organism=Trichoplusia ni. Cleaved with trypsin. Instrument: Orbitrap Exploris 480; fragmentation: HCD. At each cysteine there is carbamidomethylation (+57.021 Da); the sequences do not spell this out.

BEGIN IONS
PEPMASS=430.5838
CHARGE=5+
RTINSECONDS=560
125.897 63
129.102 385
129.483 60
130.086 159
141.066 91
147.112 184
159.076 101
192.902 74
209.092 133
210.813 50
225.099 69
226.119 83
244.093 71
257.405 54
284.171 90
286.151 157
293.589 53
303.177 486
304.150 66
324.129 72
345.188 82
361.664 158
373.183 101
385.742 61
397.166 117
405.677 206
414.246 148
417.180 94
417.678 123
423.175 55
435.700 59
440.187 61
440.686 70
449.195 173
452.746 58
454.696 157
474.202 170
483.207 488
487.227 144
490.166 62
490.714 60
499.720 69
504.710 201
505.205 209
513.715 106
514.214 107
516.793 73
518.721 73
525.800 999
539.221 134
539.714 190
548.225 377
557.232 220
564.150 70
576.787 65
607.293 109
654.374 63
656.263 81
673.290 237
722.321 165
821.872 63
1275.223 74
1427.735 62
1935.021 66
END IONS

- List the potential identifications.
  RESNADHSESAGGEDGHEHK
Assignment confidence: firm, 99%

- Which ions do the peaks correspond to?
  - y1-H2O, 129.102
- y1-NH3, 130.086
- int(SA-H2O), 141.066
- y1, 147.112
- int(SA), 159.076
- int(HS), 225.099
- int(GGE), 244.093
- y2, 284.171
- b2, 286.151
- y5²⁺, 304.150
- int(ADH), 324.129
- a3, 345.188
- y6²⁺, 361.664
- b3, 373.183
- b7-NH3²⁺, 397.166
- b7²⁺, 405.677
- y7-H2O²⁺, 417.180
- b8-H2O²⁺, 440.187
- b8-NH3²⁺, 440.686
- b8²⁺, 449.195
- y8²⁺, 454.696
- y9-H2O²⁺, 474.202
- y9²⁺, 483.207
- b4, 487.227
- b9-H2O²⁺, 504.710
- b9-NH3²⁺, 505.205
- b9²⁺, 513.715
- b9²⁺+i, 514.214
- y10²⁺, 518.721
- b10-H2O²⁺, 548.225
- b10²⁺, 557.232
- y5, 607.293
- b6-NH3, 656.263
- b6, 673.290
- y6, 722.321